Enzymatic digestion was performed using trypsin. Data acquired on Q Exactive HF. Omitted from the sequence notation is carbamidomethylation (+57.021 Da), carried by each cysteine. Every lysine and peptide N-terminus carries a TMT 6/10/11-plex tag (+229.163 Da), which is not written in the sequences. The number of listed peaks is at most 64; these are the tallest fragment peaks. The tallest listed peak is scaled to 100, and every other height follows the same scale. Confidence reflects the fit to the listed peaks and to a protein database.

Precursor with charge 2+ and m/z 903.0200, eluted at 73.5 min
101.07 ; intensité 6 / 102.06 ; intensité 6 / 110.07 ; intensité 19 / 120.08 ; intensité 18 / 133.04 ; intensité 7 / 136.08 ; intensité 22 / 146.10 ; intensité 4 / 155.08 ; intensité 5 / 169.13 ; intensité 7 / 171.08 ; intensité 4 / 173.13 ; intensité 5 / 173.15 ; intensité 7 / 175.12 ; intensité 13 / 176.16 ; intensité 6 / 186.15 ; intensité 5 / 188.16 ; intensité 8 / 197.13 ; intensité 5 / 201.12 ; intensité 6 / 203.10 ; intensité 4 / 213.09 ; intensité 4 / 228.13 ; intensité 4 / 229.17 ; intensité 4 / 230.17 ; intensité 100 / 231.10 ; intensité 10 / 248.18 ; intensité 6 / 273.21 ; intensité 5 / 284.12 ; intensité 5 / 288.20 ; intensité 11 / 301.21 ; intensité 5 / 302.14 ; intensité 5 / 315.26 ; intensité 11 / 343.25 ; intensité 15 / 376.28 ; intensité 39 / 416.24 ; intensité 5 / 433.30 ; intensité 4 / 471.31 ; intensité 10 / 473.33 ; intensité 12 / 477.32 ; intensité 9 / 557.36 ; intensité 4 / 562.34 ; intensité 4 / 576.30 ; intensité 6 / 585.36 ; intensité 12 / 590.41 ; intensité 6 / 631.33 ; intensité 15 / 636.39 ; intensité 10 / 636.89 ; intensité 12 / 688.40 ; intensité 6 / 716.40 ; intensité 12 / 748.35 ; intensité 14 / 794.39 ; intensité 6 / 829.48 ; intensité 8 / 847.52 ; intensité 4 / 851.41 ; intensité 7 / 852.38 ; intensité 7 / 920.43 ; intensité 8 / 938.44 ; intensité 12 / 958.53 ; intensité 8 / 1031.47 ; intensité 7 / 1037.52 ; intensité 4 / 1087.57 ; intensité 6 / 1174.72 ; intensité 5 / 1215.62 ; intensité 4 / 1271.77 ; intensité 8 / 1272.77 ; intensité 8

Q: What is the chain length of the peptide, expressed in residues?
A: 11 amino acid residues.

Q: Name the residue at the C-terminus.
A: Lysine [K].

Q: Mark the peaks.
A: y1 +K = 376.28, y2 +T = 477.32, y3 +L = 590.41, y5 +EQ = 847.52, b1 +L = 343.25, b2 +Q = 471.31, b3 +N = 585.36, b4 +M = 716.40, b5 +L = 829.48, b6 +E = 958.53, b7 +E = 1087.57, b8 +Q = 1215.62, a1 = 315.26, a3 = 557.36, a4 = 688.40, immonium Q = 101.07, immonium E = 102.06, intact tag = 230.17

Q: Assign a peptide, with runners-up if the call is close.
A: LQNMLEEQLTK
Posterior probability: 99%

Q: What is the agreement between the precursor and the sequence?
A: Error +4.7 ppm vs. calculated m/z 903.0158.

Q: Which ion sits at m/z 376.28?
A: The annotation at m/z 376.28 is y1, which stands for the last residue (K), charge 1+.